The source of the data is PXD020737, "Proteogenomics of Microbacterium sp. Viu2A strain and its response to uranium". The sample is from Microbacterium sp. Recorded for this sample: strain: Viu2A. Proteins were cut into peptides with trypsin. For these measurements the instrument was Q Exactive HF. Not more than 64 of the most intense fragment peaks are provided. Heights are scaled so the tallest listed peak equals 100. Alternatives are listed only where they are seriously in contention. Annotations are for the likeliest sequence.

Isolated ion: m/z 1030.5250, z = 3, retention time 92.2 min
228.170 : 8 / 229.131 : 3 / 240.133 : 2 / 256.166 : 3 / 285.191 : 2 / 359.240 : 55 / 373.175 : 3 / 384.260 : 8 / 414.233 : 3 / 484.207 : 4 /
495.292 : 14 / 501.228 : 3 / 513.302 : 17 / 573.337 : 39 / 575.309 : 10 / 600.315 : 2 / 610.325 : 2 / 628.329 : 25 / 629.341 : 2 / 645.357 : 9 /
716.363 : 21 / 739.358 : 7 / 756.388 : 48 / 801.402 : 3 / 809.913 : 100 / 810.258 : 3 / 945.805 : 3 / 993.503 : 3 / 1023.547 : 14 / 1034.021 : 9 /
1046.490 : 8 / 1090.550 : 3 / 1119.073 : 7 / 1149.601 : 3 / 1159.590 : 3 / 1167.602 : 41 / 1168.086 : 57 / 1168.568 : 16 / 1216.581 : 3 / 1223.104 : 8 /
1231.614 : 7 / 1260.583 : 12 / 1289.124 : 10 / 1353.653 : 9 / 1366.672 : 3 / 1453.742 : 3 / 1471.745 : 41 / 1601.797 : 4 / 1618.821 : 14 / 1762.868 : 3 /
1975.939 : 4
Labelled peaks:
mz,ion
228.170,a3
229.131,y2-NH3
256.166,b3
285.191,int. GVK
359.240,y3
384.260,b4
414.233,int. GVKE
495.292,b5-H2O
501.228,int. KEDQ
513.302,b5
573.337,y5
575.309,y10 2+
610.325,b6-H2O
628.329,b6
739.358,b7-NH3
756.388,b7
801.402,y15-NH3 2+
809.913,y15 2+
993.503,y9
1023.547,b10
1034.021,y19 2+
1090.550,y20 2+
1119.073,y21 2+
1149.601,y10
1167.602,y22 2+
1223.104,y23-NH3 2+
1231.614,y23 2+
1289.124,y24 2+
1353.653,y25 2+
1453.742,b14-H2O
1471.745,b14
1601.797,y15-NH3
1618.821,y15
Best match: VGVKEDQPGLGYLDPVTGDRTGFDVDIAR, 90%
Mods: none; Calculated monoisotopic mass: 3088.5465 Da; Error: +2.1 ppm; Share of listed intensity explained: 77%; Cleavages seen: 13 of 28; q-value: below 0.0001; Measured neutral mass: 3088.553 Da; Order not fixed by the main ion series: V1-V3, G11-D14, P15-D19, T21-D24, V25-D26, I27-R29